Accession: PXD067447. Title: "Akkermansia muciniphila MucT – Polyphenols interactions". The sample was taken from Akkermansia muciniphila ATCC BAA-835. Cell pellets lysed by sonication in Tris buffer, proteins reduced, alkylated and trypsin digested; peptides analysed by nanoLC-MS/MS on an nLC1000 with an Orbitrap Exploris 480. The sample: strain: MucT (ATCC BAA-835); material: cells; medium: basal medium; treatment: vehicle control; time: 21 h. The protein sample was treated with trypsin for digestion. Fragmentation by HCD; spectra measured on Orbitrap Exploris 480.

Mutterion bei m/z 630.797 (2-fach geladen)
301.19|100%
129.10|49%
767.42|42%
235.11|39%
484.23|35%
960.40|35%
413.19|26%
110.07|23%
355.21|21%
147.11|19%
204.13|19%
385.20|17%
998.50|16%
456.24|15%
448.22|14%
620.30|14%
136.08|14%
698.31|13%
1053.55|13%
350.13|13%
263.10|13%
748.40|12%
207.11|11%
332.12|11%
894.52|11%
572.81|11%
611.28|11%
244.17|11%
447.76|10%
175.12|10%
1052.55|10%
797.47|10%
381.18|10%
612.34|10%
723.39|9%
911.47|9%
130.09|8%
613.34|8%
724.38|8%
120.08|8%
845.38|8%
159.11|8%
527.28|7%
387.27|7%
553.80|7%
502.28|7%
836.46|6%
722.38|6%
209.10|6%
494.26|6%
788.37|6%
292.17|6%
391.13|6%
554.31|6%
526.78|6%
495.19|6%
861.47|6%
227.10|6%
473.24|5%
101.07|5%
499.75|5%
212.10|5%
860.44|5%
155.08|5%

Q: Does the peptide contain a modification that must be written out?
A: Nope.

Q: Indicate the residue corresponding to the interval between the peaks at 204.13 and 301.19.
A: That is a gap of 97.06, so it matches proline (P) (residue mass 97.05).

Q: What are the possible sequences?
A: DFSYKFGDPGK
Certainty: 99%
Also possible: none

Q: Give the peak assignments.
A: 120.08 = imm(F), 129.10 = y1-18, 130.09 = y1-17, 136.08 = imm(Y), 147.11 = y1, 155.08 = int(PG), 204.13 = y2, 235.11 = a2, 263.10 = b2, 292.17 = int(YK), 301.19 = y3, 332.12 = b3-18, 350.13 = b3, 448.22 = int(KFGD), 456.24 = y8^2, 473.24 = y5, 495.19 = b4-18, 499.75 = y9^2, 620.30 = y6, 748.40 = y7, 845.38 = b7, 911.47 = y8, 960.40 = b8, 998.50 = y9

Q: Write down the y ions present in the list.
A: y1, y2, y3, y5, y6, y7, y8 and y9.